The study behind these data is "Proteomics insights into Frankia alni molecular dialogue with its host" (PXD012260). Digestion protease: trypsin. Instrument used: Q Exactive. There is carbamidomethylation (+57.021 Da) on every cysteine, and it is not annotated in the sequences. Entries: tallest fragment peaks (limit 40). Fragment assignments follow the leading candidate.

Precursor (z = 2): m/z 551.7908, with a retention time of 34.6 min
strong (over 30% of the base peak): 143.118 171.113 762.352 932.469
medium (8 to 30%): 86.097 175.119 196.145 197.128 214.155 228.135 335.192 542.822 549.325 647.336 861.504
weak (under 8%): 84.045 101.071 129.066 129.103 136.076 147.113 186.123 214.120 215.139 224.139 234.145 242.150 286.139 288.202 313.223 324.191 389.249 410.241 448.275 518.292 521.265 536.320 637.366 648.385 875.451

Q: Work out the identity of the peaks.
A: 175.12 y1 +R | 288.20 y2 +L | 389.25 y3 +T | 518.29 y4 +E | 647.34 y5 +E | 762.35 y6 +D | 875.45 y7 +L | 932.47 y8 +G | 171.11 b2 +AV | 228.14 b3 +G | 143.12 a2 | 197.13 internal TL-H2O | 215.14 internal TL | 286.14 internal GLD | 84.05 imm(E-H2O) | 86.10 imm(L/I)

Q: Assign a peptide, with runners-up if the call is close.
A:
1. AVGLDEETLR (prob. 99%)

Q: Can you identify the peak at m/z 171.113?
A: The m/z 171.113 peak is b2, meaning the first 2 residues (AV), charge 1+.

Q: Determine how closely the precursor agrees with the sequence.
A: Theoretical m/z 551.7906; mass error +0.4 ppm.

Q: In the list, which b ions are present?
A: b2 and b3.